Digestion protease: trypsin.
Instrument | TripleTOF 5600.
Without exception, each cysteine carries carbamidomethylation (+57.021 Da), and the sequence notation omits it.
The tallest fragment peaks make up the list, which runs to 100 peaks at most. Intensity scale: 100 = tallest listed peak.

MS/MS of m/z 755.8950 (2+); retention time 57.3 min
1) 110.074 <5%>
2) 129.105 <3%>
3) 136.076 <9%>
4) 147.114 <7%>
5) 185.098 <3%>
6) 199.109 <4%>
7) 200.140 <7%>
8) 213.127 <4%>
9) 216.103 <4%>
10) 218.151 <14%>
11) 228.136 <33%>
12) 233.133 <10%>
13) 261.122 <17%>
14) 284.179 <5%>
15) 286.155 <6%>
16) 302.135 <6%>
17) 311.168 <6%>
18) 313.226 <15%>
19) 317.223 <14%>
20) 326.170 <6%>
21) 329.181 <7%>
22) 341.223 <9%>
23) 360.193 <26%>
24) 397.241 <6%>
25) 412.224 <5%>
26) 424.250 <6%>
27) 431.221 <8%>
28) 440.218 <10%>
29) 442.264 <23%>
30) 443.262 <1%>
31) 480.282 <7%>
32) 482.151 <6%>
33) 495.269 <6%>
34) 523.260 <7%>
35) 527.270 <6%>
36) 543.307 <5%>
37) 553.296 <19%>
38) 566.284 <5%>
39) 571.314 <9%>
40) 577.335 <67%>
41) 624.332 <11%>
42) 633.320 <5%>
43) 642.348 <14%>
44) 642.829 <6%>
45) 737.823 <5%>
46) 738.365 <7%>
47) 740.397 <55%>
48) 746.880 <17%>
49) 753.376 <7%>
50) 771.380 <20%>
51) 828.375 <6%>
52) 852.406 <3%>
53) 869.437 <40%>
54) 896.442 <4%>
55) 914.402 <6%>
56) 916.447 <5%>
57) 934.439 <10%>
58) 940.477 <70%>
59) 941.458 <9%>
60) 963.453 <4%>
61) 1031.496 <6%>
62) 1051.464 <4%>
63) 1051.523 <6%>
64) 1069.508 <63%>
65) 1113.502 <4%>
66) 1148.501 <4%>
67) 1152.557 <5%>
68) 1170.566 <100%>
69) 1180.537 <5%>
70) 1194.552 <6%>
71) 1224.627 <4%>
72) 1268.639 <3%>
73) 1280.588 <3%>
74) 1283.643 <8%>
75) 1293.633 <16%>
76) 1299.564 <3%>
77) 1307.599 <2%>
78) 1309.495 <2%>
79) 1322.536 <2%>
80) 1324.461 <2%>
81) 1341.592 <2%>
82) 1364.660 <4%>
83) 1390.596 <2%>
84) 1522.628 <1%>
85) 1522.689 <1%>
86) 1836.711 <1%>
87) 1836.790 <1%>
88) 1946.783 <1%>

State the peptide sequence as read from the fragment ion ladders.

The precursor appears at m/z 755.8950 with charge 2+; its neutral mass is 1509.775 Da.

y ladder from the C-terminus, baseline water + proton = 19.018:
y1 147.114: +128.096 = K
y2 218.151: +71.037 = A
y3 317.223: +99.072 = V
y4 480.282: +163.059 = Y
y5 577.335: +97.053 = P
y6 740.397: +163.062 = Y
y7 869.437: +129.040 = E
y8 940.477: +71.040 = A
y9 1069.508: +129.031 = E
y10 1170.566: +101.058 = T
y11 1283.643: +113.077 = L/I
Last y ion to whole peptide (MH+): 227.14 = maybe A + R, or L/I + N, or Q + V; order not shown

In the b series, reading runs from the N-terminus and begins at a proton (1.007):
b? 228.136: +227.129 = maybe A + R, or L/I + N, or Q + V; order not shown
b? 341.223: +113.087 = L/I
b? 442.264: +101.041 = T
b? 571.314: +129.050 = E
b? 642.348: +71.034 = A
b? 771.380: +129.032 = E
b? 934.439: +163.059 = Y
b? 1031.496: +97.057 = P
b? 1194.552: +163.056 = Y
b? 1293.633: +99.081 = V
b? 1364.660: +71.027 = A
Delta (MH+ - H2O - last b): 128.11 = K

Partial sequence: [227.129 Da]LTEAEYPYVAK. Mass does not tell L from I, so L stands for either.

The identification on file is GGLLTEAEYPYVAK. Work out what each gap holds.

The gap of 227.129 is GGL, calculated 227.127.
Total: 1509.772 Da calculated, 1509.775 Da from the precursor.

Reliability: 99%
Matched peaks:
1170.57  y10
940.48  y8
577.34  y5
1069.51  y9
740.40  y6
869.44  y7
228.14  b3
360.19  int PYV
442.26  b5
771.38  b8
553.30  b6-H2O
746.88  parent-H2O++
261.12  int YP
1293.63  b12
313.23  a4
218.15  y2
642.35  b7
317.22  y3
624.33  b7-H2O
934.44  b9
136.08  imm Y
341.22  b4
571.31  b6
1283.64  y11
200.14  a3
147.11  y1
753.38  b8-H2O
480.28  y4
424.25  b5-H2O
1051.52  y9-H2O
1194.55  b11
302.14  int TEA
1031.50  b10
916.45  b9-H2O
633.32  y11-H2O++
1152.56  y10-H2O
1364.66  b13
852.41  y7-NH3